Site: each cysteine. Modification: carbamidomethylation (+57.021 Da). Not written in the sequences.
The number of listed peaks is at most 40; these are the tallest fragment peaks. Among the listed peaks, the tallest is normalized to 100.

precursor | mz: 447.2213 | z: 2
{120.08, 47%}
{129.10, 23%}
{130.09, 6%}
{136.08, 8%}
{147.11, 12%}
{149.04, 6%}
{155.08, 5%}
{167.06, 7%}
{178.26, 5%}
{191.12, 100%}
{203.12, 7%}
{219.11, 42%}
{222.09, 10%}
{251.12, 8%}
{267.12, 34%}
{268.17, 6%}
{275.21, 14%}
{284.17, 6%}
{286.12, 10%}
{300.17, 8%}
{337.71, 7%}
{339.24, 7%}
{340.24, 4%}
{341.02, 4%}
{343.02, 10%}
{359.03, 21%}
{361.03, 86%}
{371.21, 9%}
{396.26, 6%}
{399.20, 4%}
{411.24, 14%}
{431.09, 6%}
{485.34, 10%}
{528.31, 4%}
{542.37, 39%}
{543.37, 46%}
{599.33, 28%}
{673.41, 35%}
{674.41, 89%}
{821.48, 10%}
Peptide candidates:
1. MYPAFHK - 0.95
Modifications: none
Molecular formula: C43H60N10O9S
Calculated mass: 892.4265 Da
Precursor mass error: +1.7 ppm
Organism: Mus musculus
Matched peaks: 120.08 is immonium F; 129.10 is y1-H2O; 130.09 is y1-NH3; 136.08 is immonium Y; 147.11 is y1; 267.12 is a2; 284.17 is y2; 300.17 is y5 2+; 599.33 is y5

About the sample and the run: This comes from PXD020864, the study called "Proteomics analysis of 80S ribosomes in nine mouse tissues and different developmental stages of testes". Species sampled: Mus musculus. Recorded for this sample: material: liver; time: adult; extract: 80S ribosome (monosome) proteins. Enzyme used for proteolysis: trypsin. The mass spectrometer used was Orbitrap Fusion Lumos, with HCD as the fragmentation method.